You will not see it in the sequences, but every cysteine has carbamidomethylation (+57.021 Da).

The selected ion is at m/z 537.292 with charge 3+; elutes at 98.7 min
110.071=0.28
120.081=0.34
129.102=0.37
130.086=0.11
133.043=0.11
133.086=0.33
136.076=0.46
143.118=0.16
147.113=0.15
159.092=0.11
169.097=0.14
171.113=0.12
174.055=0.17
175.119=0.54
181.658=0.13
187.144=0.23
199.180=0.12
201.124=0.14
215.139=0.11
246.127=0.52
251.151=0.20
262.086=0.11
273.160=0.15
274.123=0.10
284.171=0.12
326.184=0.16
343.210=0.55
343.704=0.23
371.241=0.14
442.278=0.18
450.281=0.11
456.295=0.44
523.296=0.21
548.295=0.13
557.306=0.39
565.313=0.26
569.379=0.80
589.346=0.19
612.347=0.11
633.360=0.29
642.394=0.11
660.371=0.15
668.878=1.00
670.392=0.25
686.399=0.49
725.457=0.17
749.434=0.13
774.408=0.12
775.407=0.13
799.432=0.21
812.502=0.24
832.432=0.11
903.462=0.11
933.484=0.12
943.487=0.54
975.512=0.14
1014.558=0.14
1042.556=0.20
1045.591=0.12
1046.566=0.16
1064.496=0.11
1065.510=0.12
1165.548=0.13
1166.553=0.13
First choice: CIAGLTANVEHLRR
Confidence: 0.90
PTMs: only the fixed ones
Calculated monoisotopic mass: 1608.8518 Da
Share of listed intensity explained: 21%
Bonds covered: 4 of 13
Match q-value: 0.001
Source protein: Fumarate hydratase class II (fumC, P9WN93)
Species: Mycobacterium tuberculosis
Annotated peaks: 175.119 (y1); 633.360 (y11^2); 668.878 (y12^2); 274.123 (b2); 1166.553 (b11); 660.371 (y12-NH3^2); 133.043 (a1); 246.127 (a2); 110.071 (imm H)
Likely co-fragmented peptide: SREALIESGVLIPAR, charge 3, m/z 537.65; its peaks: 343.210 (y3); 456.295 (y4); 557.306 (b5); 569.379 (y5); 670.392 (b6); 799.432 (b7); 812.502 (y8); 943.487 (b9); 1042.556 (b10)

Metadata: The specimen is from Mycobacterium tuberculosis H37Rv. The protease used was trypsin. Recorded on Orbitrap Eclipse.